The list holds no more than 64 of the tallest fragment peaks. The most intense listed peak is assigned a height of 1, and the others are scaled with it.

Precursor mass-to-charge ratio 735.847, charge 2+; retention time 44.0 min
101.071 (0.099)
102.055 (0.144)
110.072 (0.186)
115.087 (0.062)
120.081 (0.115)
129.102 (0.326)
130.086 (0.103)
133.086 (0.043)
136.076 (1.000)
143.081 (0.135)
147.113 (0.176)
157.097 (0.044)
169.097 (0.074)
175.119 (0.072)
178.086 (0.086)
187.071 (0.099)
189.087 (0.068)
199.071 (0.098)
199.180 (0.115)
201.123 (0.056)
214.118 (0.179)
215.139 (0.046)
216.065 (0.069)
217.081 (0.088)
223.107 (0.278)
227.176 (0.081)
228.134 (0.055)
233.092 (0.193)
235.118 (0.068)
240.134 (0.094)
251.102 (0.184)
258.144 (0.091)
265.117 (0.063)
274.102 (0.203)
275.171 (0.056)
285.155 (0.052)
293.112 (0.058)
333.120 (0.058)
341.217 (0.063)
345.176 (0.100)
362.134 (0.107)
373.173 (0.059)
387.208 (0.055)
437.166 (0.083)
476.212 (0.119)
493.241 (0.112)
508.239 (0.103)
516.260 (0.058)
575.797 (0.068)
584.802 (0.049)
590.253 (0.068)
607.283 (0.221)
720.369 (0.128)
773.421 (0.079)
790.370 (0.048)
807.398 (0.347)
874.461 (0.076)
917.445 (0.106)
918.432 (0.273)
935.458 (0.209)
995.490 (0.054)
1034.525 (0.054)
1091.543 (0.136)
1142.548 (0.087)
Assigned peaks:
ion	m/z
y1 +K	147.113
y2 +Q	275.171
y3 +W(diox)	493.241
y4 +N	607.283
y5 +L	720.369
y6 +S	807.398
y7 +Q	935.458
y8 +V	1034.525
y9 +G	1091.543
b2 +YS	251.102
b4 +EG	437.166
y1-H2O	129.102
y1-NH3	130.086
y2-NH3	258.144
y3-NH3	476.212
y4-NH3	590.253
y6-NH3	790.370
y7-H2O	917.445
y7-NH3	918.432
b2-H2O	233.092
b3-H2O	362.134
a2	223.107
GV internal	157.097
EG internal	187.071
SE-CO internal	189.087
SE-H2O internal	199.071
SL internal	201.123
SE internal	217.081
VQ internal	228.134
SEG internal	274.102
GVQ internal	285.155
NW(diox) internal	333.120
SEGV internal	373.173
immonium Q	101.071
immonium E	102.055
immonium Y	136.076
First choice: YSEGVQSLNW(diox)QK (prob. 0.90)
PTMs: dioxidation on W10
Molecular formula: C64H95N17O23
Matched intensity: 70%
Stretches of unproven order: Y1-S2

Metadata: Taxon: Drosophila melanogaster. Digestion of the proteins employed trypsin. Precursors were fragmented using HCD; instrument: Q Exactive.